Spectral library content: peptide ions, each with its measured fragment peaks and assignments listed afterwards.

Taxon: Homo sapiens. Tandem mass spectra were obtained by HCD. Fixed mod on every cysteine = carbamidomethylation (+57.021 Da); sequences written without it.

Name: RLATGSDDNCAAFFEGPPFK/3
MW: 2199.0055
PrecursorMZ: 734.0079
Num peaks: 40
101.071 115
110.071 214
120.081 999 imm. F
129.102 526 y1-H2O
130.086 158 y1-NH3
133.043 206 imm. C(cam)
136.075 345
143.118 238
147.113 308 y1
173.128 162
175.119 189
183.149 147
199.180 114
215.102 148
244.165 214
254.150 115
314.170 118
341.228 153 b3
391.234 108 y3
411.185 150
442.279 108 b4
488.286 470 y4
500.227 386
545.308 404 y5
545.732 169 b10++
633.363 172
633.864 282
674.352 203 y6
701.355 184 b7
799.400 108
816.383 258 b8
821.416 284 y7
913.488 215
930.428 170 b9
968.486 271 y8
999.448 142
1039.523 271 y9
1041.547 113
1110.568 122 y10
1232.524 122 b12
Probability: 99%